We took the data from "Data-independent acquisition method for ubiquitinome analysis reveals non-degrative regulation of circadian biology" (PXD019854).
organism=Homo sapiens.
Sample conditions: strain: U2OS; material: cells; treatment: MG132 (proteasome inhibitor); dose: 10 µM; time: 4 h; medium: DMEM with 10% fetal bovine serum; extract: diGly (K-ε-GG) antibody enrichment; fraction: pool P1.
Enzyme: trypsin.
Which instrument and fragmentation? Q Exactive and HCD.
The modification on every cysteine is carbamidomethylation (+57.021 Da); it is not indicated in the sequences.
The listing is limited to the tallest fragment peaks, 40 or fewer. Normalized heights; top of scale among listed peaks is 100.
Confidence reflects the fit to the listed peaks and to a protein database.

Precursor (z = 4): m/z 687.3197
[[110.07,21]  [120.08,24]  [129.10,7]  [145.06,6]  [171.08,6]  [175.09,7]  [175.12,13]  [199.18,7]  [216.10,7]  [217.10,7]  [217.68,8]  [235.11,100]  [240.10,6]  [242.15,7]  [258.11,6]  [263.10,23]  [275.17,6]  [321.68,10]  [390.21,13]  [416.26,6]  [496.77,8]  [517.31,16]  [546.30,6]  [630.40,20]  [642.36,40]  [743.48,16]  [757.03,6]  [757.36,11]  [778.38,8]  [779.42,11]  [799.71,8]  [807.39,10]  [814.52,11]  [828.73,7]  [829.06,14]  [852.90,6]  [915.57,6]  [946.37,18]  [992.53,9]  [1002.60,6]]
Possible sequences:
1) DFSGAAK(gg)SHFECGM(ox)VGGVHPEAAVR (prob. 0.90)
Chemical formula: C116H176N36O38S2
Calculated mass: 2745.2388 Da
Share of listed intensity explained: 67%
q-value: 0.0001
Protein: Ciliogenesis and planar polarity effector 1 (CPLANE1, Q9H799)
Location: 913-937
Taxon: Homo sapiens
Precursor neutral mass: 2745.250 Da
Assignments: 110.07 Imm-H | 120.08 Imm-F | 145.06 internal-SG | 175.12 y1 | 216.10 internal-SGA | 235.11 a2 | 242.15 internal-AAV | 263.10 b2 | 321.68 y6^2+ | 390.21 y7^2+ | 416.26 y4 | 496.77 y10^2+ | 546.30 y11^2+ | 642.36 y6 | 757.03 y20^3+ | 757.36 y20^3+ M+1 | 779.42 y7 | 799.71 y22^3+ | 828.73 y23^3+ | 829.06 y23^3+ M+1 | 992.53 y10